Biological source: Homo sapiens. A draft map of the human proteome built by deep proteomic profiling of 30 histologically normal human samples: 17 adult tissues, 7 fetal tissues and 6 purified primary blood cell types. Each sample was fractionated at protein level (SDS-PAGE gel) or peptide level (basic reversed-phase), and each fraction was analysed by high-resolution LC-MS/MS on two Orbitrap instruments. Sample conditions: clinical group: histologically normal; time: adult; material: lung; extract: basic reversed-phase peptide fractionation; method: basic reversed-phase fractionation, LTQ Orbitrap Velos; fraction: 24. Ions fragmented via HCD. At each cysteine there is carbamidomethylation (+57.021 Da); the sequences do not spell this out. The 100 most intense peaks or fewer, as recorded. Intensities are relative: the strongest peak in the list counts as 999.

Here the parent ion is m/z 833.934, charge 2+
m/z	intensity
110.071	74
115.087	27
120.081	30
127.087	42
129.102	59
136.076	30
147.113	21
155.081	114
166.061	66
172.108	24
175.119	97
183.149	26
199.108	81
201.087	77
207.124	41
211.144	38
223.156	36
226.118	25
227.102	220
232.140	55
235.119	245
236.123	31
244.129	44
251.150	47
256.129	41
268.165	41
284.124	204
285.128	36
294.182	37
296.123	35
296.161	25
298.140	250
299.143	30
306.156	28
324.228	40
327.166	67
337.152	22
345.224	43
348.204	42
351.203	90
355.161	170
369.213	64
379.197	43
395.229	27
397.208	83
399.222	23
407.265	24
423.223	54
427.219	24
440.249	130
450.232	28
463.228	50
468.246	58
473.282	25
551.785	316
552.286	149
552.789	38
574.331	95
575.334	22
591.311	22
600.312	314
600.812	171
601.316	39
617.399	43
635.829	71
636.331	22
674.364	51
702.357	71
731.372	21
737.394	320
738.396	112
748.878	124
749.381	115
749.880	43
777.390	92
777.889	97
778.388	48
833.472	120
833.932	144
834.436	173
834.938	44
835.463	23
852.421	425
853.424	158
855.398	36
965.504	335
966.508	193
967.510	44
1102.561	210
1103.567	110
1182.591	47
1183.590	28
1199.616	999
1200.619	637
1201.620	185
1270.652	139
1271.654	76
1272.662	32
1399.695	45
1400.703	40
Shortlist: {"LGPEAPHIDYTQLGR": 0.99}
Molecular formula: C74H115N21O23; Theoretical neutral mass: 1665.8475 Da; Bonds covered: 14 of 14; Measured neutral mass: 1665.853 Da; Residues whose order the peaks leave open: none
Interpreted peaks: 175.119 y1; 232.140 y2; 345.224 y3; 473.282 y4; 574.331 y5; 737.394 y6; 852.421 y7; 965.504 y8; 1102.561 y9; 551.785 y9^2; 1199.616 y10; 600.312 y10^2; 1270.652 y11; 635.829 y11^2; 1399.695 y12; 748.878 y13^2; 777.390 y14^2; 268.165 b3; 397.208 b4; 468.246 b5; 702.357 b7; 1182.591 y10-NH3; 591.311 y10-H2O^2; 379.197 b4-H2O; 450.232 b5-H2O; 399.222 b8-H2O^2; 369.213 a4; 440.249 a5; 674.364 a7; 833.932 prec^2; 127.087 internal GP-CO; 155.081 internal GP; 199.108 internal PE-CO; 201.087 internal EA; 207.124 internal PH-CO; 223.156 internal HI-CO; 227.102 internal PE; 235.119 internal PH; 251.150 internal HI; 284.124 internal GPE; 298.140 internal PEA; 306.156 internal APH; 348.204 internal PHI; 355.161 internal GPEA; 463.228 internal PHID; 110.071 H immonium; 136.076 Y immonium; 236.123 internal PH isotope; 285.128 internal GPE isotope; 299.143 internal PEA isotope; 552.286 y9^2 isotope; 552.789 y9^2 2nd isotope; 575.334 y5 isotope; 600.812 y10^2 isotope; 601.316 y10^2 2nd isotope; 636.331 y11^2 isotope; 738.396 y6 isotope; 749.381 y13^2 isotope; 749.880 y13^2 2nd isotope; 777.889 y14^2 isotope; 778.388 y14^2 2nd isotope; 834.436 prec^2 isotope; 834.938 prec^2 2nd isotope; 853.424 y7 isotope; 966.508 y8 isotope; 967.510 y8 2nd isotope; 1103.567 y9 isotope; 1183.590 y10-NH3 isotope; 1200.619 y10 isotope; 1201.620 y10 2nd isotope; 1271.654 y11 isotope; 1272.662 y11 2nd isotope; 1400.703 y12 isotope